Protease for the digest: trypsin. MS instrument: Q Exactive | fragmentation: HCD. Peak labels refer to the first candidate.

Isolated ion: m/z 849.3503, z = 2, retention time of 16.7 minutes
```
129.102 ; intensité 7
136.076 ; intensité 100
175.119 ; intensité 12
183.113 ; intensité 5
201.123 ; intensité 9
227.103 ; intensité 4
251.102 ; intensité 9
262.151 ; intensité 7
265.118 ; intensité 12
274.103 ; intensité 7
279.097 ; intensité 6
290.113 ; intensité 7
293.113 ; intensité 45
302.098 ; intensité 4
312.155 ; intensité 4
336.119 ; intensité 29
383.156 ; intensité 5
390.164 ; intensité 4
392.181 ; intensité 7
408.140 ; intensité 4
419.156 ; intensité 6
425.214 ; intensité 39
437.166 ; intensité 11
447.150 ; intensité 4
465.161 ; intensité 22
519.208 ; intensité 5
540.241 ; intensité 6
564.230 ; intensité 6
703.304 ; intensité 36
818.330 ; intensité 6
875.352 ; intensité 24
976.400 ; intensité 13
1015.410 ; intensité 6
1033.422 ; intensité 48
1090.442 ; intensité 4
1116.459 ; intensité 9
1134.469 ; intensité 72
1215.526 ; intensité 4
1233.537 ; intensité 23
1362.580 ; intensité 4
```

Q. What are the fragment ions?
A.
mz,ion
175.119,y1
262.151,y2
425.214,y3
540.241,y4
703.304,y5
818.330,y6
875.352,y7
976.400,y8
1033.422,y9
1134.469,y10
1233.537,y11
1362.580,y12
336.119,b3
465.161,b4
564.230,b5
1015.410,y9-H2O
1116.459,y10-H2O
1215.526,y11-H2O
447.150,b4-H2O
437.166,a4
183.113,internal VT-H2O
201.123,internal VT
251.102,internal YS
265.118,internal YE-CO
274.103,internal TGD
279.097,internal DY
293.113,internal YE
392.181,internal YEV
408.140,internal DYE
136.076,Y immonium

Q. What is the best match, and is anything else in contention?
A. GDYEVTGTGDYDYSR
Reliability: 0.99

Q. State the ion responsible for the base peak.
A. m/z: 136.076 | Ion: Y immonium | Description: the immonium ion of tyrosine